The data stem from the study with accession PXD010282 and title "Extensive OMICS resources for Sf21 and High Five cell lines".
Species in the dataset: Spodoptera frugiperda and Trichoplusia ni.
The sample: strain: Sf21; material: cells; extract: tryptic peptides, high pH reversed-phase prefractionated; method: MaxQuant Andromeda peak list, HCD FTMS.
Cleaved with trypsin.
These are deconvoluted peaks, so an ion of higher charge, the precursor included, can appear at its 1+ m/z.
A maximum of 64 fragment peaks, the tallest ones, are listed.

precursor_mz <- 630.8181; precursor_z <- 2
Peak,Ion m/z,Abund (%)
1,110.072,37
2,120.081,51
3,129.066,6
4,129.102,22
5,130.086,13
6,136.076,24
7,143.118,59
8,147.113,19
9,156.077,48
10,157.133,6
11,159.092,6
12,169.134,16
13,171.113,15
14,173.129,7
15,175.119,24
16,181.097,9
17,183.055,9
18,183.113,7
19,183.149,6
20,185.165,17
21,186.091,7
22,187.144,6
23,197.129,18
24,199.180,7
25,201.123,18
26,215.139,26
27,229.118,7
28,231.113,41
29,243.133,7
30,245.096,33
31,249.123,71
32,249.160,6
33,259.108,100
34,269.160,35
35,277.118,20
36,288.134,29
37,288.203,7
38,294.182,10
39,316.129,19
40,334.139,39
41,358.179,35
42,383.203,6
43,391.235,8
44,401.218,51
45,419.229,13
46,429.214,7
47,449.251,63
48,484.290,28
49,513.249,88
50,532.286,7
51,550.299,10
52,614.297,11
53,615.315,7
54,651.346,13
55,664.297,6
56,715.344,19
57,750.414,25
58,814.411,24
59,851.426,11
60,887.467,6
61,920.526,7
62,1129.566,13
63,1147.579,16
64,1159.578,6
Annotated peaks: 110.07 imm(H); 120.08 imm(F); 143.12 internal-GI-CO; 156.08 y1; 171.11 internal-GI; 173.13 internal-VT-CO; 183.11 internal-VT-H2O; 201.12 internal-VT; 245.10 internal-PM(+15.99); 249.12 a2; 259.11 b2-H2O; 269.16 y2; 277.12 b2; 316.13 b3-H2O; 334.14 b3; 358.18 y6^2; 429.21 b4-H2O; 449.25 y4-CH4SO; 513.25 y4; 550.30 y5-CH4SO; 614.30 y5; 651.35 y6-CH4SO; 715.34 y6; 750.41 y7-CH4SO; 814.41 y7
Interpretation: EFGIVTTPM(+15.99)LH (prob. 0.95)
PTMs: oxidation on M9; Share of listed intensity explained: 62%; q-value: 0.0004; Observed mass: 1259.622 Da